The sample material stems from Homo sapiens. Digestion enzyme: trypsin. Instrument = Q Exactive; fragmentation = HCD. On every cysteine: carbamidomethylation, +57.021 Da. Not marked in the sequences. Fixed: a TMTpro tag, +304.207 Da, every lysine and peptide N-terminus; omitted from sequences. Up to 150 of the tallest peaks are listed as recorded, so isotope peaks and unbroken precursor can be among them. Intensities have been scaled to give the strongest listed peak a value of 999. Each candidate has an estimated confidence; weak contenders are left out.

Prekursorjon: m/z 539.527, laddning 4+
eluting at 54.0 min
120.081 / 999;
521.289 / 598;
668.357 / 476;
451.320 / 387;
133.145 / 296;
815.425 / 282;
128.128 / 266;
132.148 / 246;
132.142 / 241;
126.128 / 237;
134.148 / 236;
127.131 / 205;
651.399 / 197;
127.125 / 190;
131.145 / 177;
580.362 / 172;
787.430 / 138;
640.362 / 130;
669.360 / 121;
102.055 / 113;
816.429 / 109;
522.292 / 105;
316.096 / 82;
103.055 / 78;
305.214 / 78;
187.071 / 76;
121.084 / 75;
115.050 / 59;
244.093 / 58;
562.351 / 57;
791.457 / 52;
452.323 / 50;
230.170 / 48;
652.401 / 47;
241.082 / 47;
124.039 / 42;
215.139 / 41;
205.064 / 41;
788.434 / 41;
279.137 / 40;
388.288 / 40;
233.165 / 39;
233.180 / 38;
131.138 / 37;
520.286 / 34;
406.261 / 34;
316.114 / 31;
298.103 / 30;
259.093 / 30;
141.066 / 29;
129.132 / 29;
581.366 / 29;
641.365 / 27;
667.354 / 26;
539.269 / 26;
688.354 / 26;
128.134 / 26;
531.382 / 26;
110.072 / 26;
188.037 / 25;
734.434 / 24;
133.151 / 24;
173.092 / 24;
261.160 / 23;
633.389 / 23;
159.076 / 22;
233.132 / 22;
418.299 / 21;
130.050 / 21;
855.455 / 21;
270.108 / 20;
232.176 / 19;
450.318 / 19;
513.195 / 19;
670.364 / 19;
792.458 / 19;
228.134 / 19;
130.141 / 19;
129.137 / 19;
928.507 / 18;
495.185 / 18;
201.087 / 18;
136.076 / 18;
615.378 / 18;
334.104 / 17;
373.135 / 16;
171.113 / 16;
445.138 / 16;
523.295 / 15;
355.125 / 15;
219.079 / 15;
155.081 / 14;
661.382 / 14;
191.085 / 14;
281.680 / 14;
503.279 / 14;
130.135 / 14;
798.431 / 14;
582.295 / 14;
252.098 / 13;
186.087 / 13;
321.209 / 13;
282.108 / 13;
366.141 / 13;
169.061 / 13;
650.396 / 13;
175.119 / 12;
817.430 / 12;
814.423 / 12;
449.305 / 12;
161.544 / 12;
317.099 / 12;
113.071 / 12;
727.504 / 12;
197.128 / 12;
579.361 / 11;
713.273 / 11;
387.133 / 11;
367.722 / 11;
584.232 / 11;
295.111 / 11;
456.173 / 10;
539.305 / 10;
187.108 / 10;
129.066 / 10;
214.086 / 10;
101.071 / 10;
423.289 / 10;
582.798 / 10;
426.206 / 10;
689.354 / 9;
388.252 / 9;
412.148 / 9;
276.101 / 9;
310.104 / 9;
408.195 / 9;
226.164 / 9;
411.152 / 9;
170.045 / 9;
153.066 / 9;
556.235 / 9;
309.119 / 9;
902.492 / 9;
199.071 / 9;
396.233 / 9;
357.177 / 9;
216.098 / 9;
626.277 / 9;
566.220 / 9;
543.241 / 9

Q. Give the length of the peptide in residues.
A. 14 residues in total.

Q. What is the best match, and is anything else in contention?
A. TDFFIGGEEGM[Oxidation]AEK
Match confidence: confident, 99%

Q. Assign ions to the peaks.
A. 120.08 -> immonium F, 521.29 -> b2, 668.36 -> b3, 451.32 -> y1, 133.15 -> tag reporter, 815.43 -> b4, 128.13 -> tag reporter, 132.15 -> tag reporter, 132.14 -> tag reporter, 126.13 -> tag reporter, 134.15 -> tag reporter, 127.13 -> tag reporter, 651.40 -> y3, 127.13 -> tag reporter, 131.15 -> tag reporter, 580.36 -> y2, 787.43 -> a4, 640.36 -> a3, 669.36 -> b3 M+1, 102.06 -> immonium E, 816.43 -> b4 M+1, 522.29 -> b2 M+1, 316.10 -> internal EGM[Oxidation]-H2O, 305.21 -> tag ion, 187.07 -> internal GE, 121.08 -> immonium F M+1, 115.05 -> internal GG, 244.09 -> internal GGE, 562.35 -> y2-H2O, 791.46 -> y5-CH4SO, 452.32 -> y1 M+1, 652.40 -> y3 M+1, 241.08 -> internal EE-H2O, 205.06 -> internal GM[Oxidation], 788.43 -> a4 M+1, 233.17 -> internal FI-CO, 131.14 -> tag reporter, 406.26 -> b1, 316.11 -> internal GEE, 298.10 -> internal GEE-H2O, 259.09 -> internal EE, 129.13 -> tag reporter, 581.37 -> y2 M+1, 641.37 -> a3 M+1, 128.13 -> tag reporter, 734.43 -> y4-CH4SO, 133.15 -> tag reporter, 173.09 -> internal AE-CO, 261.16 -> internal FI, 633.39 -> y3-H2O, 159.08 -> internal GE-CO, 855.46 -> y5, 670.36 -> b3 M+2, 792.46 -> y5-CH4SO M+1, 228.13 -> internal IGG, 130.14 -> tag reporter, 129.14 -> tag reporter, 928.51 -> b5, 201.09 -> internal AE, 334.10 -> internal EGM[Oxidation], 373.14 -> internal GGEE, 171.11 -> internal IG, 523.30 -> b2 M+2, 219.08 -> internal M[Oxidation]A, 191.09 -> internal M[Oxidation]A-CO, 281.68 -> y2-H2O++, 503.28 -> b2-H2O, 130.14 -> tag reporter, 798.43 -> y4, 169.06 -> internal GE-H2O, 817.43 -> b4 M+2, 317.10 -> internal EGM[Oxidation]-H2O M+1, 276.10 -> internal GM[Oxidation]A, 226.16 -> y1++, 357.18 -> internal IGGE

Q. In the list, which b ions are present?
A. b1, b2, b3, b4 and b5.